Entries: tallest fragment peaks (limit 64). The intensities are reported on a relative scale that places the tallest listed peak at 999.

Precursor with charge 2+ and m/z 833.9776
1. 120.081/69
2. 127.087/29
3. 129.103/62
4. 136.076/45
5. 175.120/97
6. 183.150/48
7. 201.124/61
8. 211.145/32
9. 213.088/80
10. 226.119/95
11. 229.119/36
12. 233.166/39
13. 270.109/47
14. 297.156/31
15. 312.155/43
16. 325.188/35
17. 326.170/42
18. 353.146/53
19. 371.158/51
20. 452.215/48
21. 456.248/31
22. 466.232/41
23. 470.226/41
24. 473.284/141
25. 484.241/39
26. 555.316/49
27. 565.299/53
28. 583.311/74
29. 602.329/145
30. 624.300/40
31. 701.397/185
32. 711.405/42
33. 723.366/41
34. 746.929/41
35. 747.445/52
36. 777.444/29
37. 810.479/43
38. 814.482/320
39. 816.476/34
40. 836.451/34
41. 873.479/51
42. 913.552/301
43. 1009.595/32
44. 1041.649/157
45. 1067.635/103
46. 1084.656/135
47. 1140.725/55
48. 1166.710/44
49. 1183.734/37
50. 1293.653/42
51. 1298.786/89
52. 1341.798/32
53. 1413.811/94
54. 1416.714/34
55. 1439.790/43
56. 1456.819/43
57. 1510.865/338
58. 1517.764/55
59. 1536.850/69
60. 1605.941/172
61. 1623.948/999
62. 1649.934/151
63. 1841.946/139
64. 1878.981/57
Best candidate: LPDGTVK(+43.01)VLVEGLQR
Confidence: high, 90%
Modifications: carbamylation on K7
Molecular formula: C73H127N21O23
Calculated mass: 1665.9414 Da
Mass error: -0.4 ppm
Matched intensity: 40%
Backbone bonds with an ion: 11 of 14
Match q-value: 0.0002
Measured neutral mass: 1665.941 Da
Residues the ladder does not order: G4-T5, G12-Q14
Interpreted peaks: y1 = 175.120 | a2 = 183.150 | b2 = 211.145 | int(PDG) = 270.109 | b3 = 326.170 | int(PDGT) = 371.158 | a5 = 456.248 | b5-H2O = 466.232 | int(PDGTV) = 470.226 | y4 = 473.284 | b5 = 484.241 | a6 = 555.316 | b6-H2O = 565.299 | b6 = 583.311 | y5 = 602.329 | y6 = 701.397 | b14++ = 746.929 | y14++ = 777.444 | y7 = 814.482 | b8-NH3 = 836.451 | y8 = 913.552 | y9-NH3 = 1067.635 | y9 = 1084.656 | y10 = 1183.734 | y12 = 1341.798 | y13-NH3 = 1439.790 | y13 = 1456.819 | y14-NH3 = 1536.850

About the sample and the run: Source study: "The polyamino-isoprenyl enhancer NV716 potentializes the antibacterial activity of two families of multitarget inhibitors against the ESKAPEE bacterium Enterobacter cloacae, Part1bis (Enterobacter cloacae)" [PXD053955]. Species of origin: Enterobacter cloacae. Sample details: strain: ATCC 23355; material: cell lysate; extract: streptavidin enrichment of click-labelled proteins. Protein cleavage by trypsin. The instrument used was Q Exactive Plus. Multiply charged fragments may be listed at their singly charged m/z, since the data were charge-deconvoluted.